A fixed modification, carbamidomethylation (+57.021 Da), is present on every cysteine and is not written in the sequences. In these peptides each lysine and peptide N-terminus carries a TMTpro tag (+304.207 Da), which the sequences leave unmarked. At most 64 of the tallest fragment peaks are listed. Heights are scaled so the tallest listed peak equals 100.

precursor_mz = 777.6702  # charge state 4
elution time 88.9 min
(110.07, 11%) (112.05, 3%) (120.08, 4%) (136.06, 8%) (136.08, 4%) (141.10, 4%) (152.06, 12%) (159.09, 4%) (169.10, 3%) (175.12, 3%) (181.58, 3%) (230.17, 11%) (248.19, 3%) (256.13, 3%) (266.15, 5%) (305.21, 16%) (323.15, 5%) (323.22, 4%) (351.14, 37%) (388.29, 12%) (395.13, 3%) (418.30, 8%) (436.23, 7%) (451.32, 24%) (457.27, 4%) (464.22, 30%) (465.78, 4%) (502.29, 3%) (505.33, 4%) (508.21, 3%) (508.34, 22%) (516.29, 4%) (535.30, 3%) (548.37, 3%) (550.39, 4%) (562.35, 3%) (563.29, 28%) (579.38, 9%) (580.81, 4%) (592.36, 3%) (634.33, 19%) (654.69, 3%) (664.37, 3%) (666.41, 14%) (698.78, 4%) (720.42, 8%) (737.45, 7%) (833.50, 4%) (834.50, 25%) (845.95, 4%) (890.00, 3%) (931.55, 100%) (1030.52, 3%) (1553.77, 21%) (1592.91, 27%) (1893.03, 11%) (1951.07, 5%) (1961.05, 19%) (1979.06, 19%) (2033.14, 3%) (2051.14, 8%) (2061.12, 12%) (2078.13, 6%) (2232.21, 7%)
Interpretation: LSSQLS(ph)EEKWNSVPPASAGK [99%]
Mods: phosphorylation on S6
Molecular formula: C116[13C]21H223N28[15N]6O44P
Calculated monoisotopic mass: 3106.6522 Da
Precursor mass error: -0.2 ppm
Intensity explained: 48%
Bond coverage: 13 of 19
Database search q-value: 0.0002
Organism: Mus musculus
Neutral mass: 3106.652 Da
Order not shown by the fragments: S6-K9, W10-V13
Assignments: 141.10 is PA-CO internal, 159.09 is W immonium, 169.10 is PA internal, 256.13 is PAS internal, 266.15 is PPA internal, 305.21 is intact tag, 418.30 is b1, 451.32 is y1, 457.27 is y7-H2O 2+, 505.33 is b2, 508.34 is y2, 562.35 is y3-NH3, 579.38 is y3, 592.36 is b3, 666.41 is y4, 720.42 is b4, 737.45 is y5, 833.50 is b5, 834.50 is y6, 845.95 is b9 2+, 890.00 is b10-H3PO4 2+, 931.55 is y7, 1030.52 is b12-H2O 2+, 1592.91 is b9-H3PO4, 1893.03 is b11-H3PO4

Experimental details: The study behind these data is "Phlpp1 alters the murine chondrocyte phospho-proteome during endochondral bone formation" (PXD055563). The sample was sourced from Mus musculus. Sample conditions: material: chondrocytes; extract: phosphopeptide enriched (Fe-NTA); fraction: 06. Proteins were proteolysed with trypsin. MS used: Orbitrap Fusion Lumos.